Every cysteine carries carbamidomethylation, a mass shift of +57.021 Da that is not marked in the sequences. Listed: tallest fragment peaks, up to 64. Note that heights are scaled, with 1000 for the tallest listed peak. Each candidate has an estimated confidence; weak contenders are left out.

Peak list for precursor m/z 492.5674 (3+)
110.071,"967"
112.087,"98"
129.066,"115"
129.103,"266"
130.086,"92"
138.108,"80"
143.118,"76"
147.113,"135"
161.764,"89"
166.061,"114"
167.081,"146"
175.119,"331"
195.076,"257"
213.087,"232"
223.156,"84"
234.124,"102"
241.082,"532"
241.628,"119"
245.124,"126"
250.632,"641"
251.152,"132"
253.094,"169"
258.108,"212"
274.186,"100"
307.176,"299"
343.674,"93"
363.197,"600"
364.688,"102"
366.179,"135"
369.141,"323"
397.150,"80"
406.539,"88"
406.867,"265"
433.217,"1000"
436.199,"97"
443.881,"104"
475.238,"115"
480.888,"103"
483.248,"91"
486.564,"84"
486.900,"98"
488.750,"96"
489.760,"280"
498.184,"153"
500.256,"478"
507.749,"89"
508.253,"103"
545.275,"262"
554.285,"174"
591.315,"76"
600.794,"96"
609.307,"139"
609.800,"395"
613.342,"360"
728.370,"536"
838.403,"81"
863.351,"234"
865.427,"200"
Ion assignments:
m/z 175.119: y1
m/z 363.197: y3
m/z 500.256: y4
m/z 250.632: y4^2+
m/z 613.342: y5
m/z 307.176: y5^2+
m/z 728.370: y6
m/z 364.688: y6^2+
m/z 865.427: y7
m/z 433.217: y7^2+
m/z 489.760: y8^2+
m/z 554.285: y9^2+
m/z 241.082: b2
m/z 369.141: b3
m/z 498.184: b4
m/z 863.351: b7
m/z 241.628: y4-18^2+
m/z 545.275: y9-18^2+
m/z 609.307: y10-18^2+
m/z 609.800: y10-17^2+
m/z 213.087: a2
m/z 486.564: parent-18^3+
m/z 223.156: int LH-28
m/z 251.152: int LH
m/z 253.094: int HD
m/z 258.108: int EQ
m/z 366.179: int LHD
m/z 508.253: int QELH
m/z 110.071: H immonium
m/z 112.087: R-17 immonium
m/z 486.900: parent-18^3+ M+1
ID: [Glu->pyro-Glu]-EEQELHDIHSTR
Conf.: moderate
Observed mass: 1474.680 Da

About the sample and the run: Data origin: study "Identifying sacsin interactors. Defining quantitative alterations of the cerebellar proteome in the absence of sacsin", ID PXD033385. Organisms in this study: Homo sapiens and Mus musculus. Sample conditions: strain: C57BL/6; material: cerebellum; genotype: wild type; extract: whole tissue lysate (8 M urea); method: Orbitrap Exploris 480. The peptides come from proteins digested with trypsin. Peptide fragmentation: HCD.